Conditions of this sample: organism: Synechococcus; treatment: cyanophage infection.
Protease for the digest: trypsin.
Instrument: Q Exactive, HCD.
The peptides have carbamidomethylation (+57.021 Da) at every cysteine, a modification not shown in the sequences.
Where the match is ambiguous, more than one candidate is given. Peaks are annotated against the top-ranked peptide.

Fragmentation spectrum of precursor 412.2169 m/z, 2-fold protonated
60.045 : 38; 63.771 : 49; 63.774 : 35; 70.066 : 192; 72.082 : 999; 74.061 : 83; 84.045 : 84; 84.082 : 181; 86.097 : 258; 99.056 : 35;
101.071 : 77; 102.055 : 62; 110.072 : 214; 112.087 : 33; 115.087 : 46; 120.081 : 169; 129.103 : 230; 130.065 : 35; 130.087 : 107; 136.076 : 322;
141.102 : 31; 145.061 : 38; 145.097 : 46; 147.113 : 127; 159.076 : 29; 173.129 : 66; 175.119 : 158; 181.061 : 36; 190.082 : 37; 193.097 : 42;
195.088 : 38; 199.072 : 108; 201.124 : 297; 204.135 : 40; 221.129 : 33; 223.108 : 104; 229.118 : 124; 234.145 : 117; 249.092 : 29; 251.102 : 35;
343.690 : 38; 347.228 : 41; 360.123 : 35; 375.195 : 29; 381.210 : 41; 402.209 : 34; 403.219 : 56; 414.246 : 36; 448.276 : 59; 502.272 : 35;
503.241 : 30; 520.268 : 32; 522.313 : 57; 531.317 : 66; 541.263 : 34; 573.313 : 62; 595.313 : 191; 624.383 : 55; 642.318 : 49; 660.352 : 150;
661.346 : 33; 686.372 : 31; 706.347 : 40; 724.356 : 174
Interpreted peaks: 147.11 = y(1) +K; 234.15 = y(2) +S; 347.23 = y(3) +L; 448.28 = y(4) +T; 595.31 = y(5) +M(+15.99); 724.36 = y(6) +E; 229.12 = b(2) +VE; 129.10 = y(1)-H2O; 130.09 = y(1)-NH3; 531.32 = y(5)-CH4SO; 706.35 = y(6)-H2O; 201.12 = a(2); 249.09 = internal M(+15.99)T; 60.05 = immonium S; 72.08 = immonium V; 74.06 = immonium T; 84.05 = immonium E-H2O; 84.08 = immonium K-NH3; 86.10 = immonium L/I; 102.06 = immonium E
First choice: VEM(+15.99)TLSK
Posterior probability: 99%
Modified residues: oxidation on M3
Elemental formula: C34H62N8O13S
Calculated mass: 822.4157 Da
Error: +4.3 ppm
Matched intensity: 53%
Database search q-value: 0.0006
Measured neutral mass: 822.419 Da
Stretches of unproven order: none